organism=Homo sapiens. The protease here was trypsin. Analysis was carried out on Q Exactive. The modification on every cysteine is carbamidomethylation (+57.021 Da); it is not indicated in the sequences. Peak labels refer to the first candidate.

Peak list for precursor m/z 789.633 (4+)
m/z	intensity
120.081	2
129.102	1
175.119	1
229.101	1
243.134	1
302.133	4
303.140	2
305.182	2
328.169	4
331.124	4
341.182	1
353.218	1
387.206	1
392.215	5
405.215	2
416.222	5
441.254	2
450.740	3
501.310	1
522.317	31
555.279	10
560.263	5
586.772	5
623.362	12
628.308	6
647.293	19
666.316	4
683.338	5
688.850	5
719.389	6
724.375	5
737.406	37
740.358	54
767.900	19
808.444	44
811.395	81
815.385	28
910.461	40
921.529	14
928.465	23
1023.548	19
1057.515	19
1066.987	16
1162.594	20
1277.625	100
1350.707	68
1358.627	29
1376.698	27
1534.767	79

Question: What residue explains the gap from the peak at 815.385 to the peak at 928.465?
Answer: The residue matching the gap of 113.080 is leucine or isoleucine (L/I), residue mass 113.084.

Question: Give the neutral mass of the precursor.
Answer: That works out to 3154.503 Da: (m/z − 1.00728) × 4.

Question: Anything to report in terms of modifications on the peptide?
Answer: No modifications to list.

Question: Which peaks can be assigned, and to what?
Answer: {"305.182": "y3 +TGK", "392.215": "y4 +S", "555.279": "y5 +Y", "683.338": "y6 +Q", "740.358": "y7 +G", "811.395": "y8 +A", "910.461": "y9 +V", "1023.548": "y10 +L", "1350.707": "y13 +PMV", "560.263": "b5", "647.293": "b6 +S", "815.385": "b8 +PA", "928.465": "b9 +L", "1057.515": "b10 +E", "586.772": "b11^2 +D", "1066.987": "b20^2", "129.102": "y1-H2O", "666.316": "y6-NH3", "229.101": "int PM", "243.134": "int LE", "328.169": "int PMV", "441.254": "int PMVL", "120.081": "imm(F)"}

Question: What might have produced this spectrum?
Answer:
1. FGAFHSPALEDADFDGKPMVLVAGQYSTGK (confident, 99%)